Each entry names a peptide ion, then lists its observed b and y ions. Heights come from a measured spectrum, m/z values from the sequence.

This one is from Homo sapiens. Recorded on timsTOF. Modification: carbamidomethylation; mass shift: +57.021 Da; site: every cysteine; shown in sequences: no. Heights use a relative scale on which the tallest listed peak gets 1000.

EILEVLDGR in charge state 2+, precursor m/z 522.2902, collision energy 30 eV
232.140: 285 y2
243.134: 575 b2
347.167: 246 y3
356.218: 547 b3
460.251: 894 y4
485.261: 441 b4
559.320: 1000 y5
688.362: 849 y6
801.446: 927 y7

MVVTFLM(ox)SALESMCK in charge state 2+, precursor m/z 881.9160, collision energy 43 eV
231.116: 1000 b2
438.184: 667 y3
525.216: 508 y4
691.385: 75 b6
1072.447: 625 y9
1185.531: 258 y10
1332.600: 200 y11

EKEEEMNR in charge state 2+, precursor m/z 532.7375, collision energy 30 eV
289.162: 504 y2
387.187: 1000 b3
420.202: 827 y3
549.245: 767 y4
645.273: 421 b5
678.288: 639 y5
807.330: 940 y6
890.356: 173 b7

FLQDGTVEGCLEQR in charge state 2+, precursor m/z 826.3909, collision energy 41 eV
389.218: 376 b3
432.220: 983 y3
504.245: 675 b4
545.304: 709 y4
561.267: 795 b5
662.314: 667 b6
705.335: 308 y5
762.356: 436 y6
891.399: 1000 y7
990.467: 359 y8
1091.515: 291 y9
1148.536: 581 y10
1263.563: 316 y11
1391.622: 624 y12

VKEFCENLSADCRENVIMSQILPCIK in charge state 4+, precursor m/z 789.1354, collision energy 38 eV
397.181: 286 b6(2+)
420.228: 217 y3
454.203: 276 b7(2+)
504.282: 305 b4
517.280: 586 y4
630.364: 1000 y5
647.293: 404 b11(2+)
743.448: 369 y6
871.507: 197 y7
907.398: 236 b7
926.901: 251 b15(2+)
958.539: 374 y8
976.435: 325 b16(2+)
1020.482: 49 b8
1032.978: 296 b17(2+)
1067.526: 138 y18(2+)
1089.579: 434 y9
1098.498: 241 b18(2+)
1124.068: 202 y19(2+)

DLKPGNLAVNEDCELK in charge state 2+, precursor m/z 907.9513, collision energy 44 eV
389.239: 644 y3
454.266: 1000 b4
549.270: 747 y4
625.330: 598 b6
664.297: 506 y5
738.414: 540 b7
793.340: 609 y6
809.452: 241 b8
907.383: 391 y7
908.520: 908 b9
1006.451: 805 y8
1077.488: 287 y9
1458.689: 218 y13

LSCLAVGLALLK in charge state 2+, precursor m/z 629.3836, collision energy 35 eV
260.197: 722 y2
361.154: 522 b3
373.281: 78 y3
444.318: 226 y4
474.238: 957 b4
557.402: 1000 y5
614.424: 443 y6
644.344: 522 b6
713.492: 504 y7
784.529: 435 y8
897.613: 104 y9
1057.644: 409 y10
1144.676: 530 y11